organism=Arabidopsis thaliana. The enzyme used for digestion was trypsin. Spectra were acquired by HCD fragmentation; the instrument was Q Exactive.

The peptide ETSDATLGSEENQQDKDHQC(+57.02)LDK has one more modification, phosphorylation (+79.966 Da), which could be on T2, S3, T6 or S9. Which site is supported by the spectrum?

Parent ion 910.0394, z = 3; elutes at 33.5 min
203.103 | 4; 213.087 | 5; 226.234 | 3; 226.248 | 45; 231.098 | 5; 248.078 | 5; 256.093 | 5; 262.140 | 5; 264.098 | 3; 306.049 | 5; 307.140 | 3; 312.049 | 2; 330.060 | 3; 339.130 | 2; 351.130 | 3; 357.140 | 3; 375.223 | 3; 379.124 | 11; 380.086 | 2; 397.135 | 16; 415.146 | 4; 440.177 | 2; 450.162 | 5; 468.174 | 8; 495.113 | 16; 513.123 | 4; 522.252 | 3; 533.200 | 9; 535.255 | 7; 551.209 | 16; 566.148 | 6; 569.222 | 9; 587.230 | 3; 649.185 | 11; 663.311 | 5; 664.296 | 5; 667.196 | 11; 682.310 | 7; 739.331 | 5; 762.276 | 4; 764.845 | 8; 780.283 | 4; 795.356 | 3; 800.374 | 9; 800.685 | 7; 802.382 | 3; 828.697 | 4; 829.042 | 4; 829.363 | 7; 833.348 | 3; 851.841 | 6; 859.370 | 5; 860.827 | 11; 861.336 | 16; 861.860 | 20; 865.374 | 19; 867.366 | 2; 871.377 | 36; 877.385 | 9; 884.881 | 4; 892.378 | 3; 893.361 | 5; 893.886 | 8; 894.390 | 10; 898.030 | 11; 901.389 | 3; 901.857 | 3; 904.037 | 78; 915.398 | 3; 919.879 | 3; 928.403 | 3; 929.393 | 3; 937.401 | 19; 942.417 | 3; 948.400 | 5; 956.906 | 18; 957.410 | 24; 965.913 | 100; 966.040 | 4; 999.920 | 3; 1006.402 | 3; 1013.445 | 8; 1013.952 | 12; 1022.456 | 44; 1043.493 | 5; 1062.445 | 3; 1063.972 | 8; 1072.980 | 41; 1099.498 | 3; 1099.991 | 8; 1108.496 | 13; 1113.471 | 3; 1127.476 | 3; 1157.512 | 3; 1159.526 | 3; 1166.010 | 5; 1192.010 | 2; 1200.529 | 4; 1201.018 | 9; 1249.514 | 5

The site turns out to be S3: ETS(+79.97)DATLGSEENQQDKDHQC(+57.02)LDK. The assignment to S3 agrees with b2 at 231.098 and y21++ at 1249.514, while the assignment to T2 does not. The site that agrees with y18++ at 1072.980, y19++ at 1108.496 and y20++ at 1166.010 is S3 and not T6. Evidence: y16++ at 965.913, y17++ at 1022.456 and y18++ at 1072.980. Fits S3. Does not fit S9.

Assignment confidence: very likely
Annotation: 262.140 y2 +DK, 375.223 y3 +L, 535.255 y4 +C(+57.02), 663.311 y5 +Q, 800.374 y6 +H, 915.398 y7 +D, 1043.493 y8 +K, 522.252 y8++, 764.845 y12++, 829.363 y13++ +E, 893.886 y14++ +E, 937.401 y15++ +S, 965.913 y16++ +G, 1022.456 y17++ +L, 1072.980 y18++ +T, 1108.496 y19++ +A, 1166.010 y20++ +D, 1249.514 y21++ +S(+79.97), 833.348 y21+++, 231.098 b2 +ET, 513.123 b4 +S(+79.97)D, 884.881 y14-H2O++, 928.403 y15-H2O++, 956.906 y16-H2O++, 1013.445 y17-H2O++, 1063.972 y18-H2O++, 1099.498 y19-H2O++, 1099.991 y19-NH3++, 1200.529 y21-H3PO4++, 213.087 b2-H2O, 380.086 b3-H2O, 415.146 b4-H3PO4, 495.113 b4-H2O, 566.148 b5-H2O, 587.230 b6-H3PO4, 667.196 b6-H2O, 780.283 b7-H2O, 203.103 a2, 877.385 p-H3PO4+++, 904.037 p-H2O+++, 894.390 y14++ iso1, 957.410 y16-H2O++ iso1, 1013.952 y17-H2O++ iso1